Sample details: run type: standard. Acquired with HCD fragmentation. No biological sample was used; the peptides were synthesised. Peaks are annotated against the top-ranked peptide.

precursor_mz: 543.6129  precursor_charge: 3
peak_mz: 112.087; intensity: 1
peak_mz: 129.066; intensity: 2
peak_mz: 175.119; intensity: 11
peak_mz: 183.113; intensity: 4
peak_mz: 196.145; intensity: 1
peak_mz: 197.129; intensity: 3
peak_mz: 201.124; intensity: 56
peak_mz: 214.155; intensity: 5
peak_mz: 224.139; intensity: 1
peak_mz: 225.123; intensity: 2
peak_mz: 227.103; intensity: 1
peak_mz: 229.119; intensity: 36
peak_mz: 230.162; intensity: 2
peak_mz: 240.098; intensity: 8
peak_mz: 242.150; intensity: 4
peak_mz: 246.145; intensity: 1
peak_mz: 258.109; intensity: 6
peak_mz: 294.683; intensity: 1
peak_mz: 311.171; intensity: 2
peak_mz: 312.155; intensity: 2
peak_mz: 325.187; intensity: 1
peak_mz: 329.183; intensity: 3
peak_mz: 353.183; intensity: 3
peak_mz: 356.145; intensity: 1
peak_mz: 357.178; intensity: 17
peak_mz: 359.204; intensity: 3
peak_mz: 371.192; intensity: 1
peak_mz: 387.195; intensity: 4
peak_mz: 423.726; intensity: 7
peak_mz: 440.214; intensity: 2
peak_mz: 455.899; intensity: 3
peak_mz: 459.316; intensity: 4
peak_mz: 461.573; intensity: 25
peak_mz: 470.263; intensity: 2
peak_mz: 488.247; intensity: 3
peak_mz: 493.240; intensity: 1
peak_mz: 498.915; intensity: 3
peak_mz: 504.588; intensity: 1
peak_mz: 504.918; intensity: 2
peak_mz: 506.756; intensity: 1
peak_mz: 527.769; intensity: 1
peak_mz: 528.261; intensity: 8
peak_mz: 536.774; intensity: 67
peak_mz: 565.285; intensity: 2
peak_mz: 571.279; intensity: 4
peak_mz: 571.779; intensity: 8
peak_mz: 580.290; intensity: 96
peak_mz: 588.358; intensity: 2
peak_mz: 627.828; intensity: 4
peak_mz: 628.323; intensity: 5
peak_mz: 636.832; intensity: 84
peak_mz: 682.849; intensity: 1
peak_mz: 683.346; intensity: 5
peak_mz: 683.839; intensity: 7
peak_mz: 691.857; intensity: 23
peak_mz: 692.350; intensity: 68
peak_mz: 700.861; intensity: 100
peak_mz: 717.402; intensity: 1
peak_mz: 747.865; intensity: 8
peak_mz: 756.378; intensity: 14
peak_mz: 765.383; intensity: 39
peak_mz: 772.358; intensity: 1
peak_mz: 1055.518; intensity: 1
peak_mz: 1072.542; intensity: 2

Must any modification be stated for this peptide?
No modification to report.

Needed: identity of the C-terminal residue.
R, that is, arginine.

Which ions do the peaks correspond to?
[(175.119, "y(1) +R"), (459.316, "y(3) +KR"), (230.162, "y(3)^2"), (588.358, "y(4) +E"), (294.683, "y(4)^2"), (717.402, "y(5) +E"), (359.204, "y(5)^2"), (423.726, "y(6)^2 +E"), (488.247, "y(7)^2 +E"), (1072.542, "y(8) +P"), (536.774, "y(8)^2"), (580.290, "y(9)^2 +S"), (636.832, "y(10)^2 +L"), (700.861, "y(11)^2 +Q"), (765.383, "y(12)^2 +E"), (229.119, "b(2) +VE"), (357.178, "b(3) +Q"), (470.263, "b(4) +L"), (1055.518, "y(8)-NH3"), (527.769, "y(8)-H2O^2"), (528.261, "y(8)-NH3^2"), (571.279, "y(9)-H2O^2"), (571.779, "y(9)-NH3^2"), (627.828, "y(10)-H2O^2"), (628.323, "y(10)-NH3^2"), (691.857, "y(11)-H2O^2"), (692.350, "y(11)-NH3^2"), (756.378, "y(12)-H2O^2"), (201.124, "a(2)"), (329.183, "a(3)"), (214.155, "internal QL-CO"), (227.103, "internal PE"), (240.098, "internal EQ-H2O"), (242.150, "internal QL"), (258.109, "internal EQ"), (353.183, "internal EQL-H2O"), (356.145, "internal PEE"), (371.192, "internal EQL"), (112.087, "imm. R-NH3")]

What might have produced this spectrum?
#1 VEQLSPEEEEKRR | 99%

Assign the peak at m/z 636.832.
It is y(10)^2 at m/z 636.832: the last 10 residues (LSPEEEEKRR), charge 2+.

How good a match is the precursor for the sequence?
Since the calculated m/z is 543.6128, the error works out to +0.2 ppm.

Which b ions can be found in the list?
b2, b3 and b4.

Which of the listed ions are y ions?
y1, y3, y4, y5, y6, y7, y8, y9, y10, y11 and y12.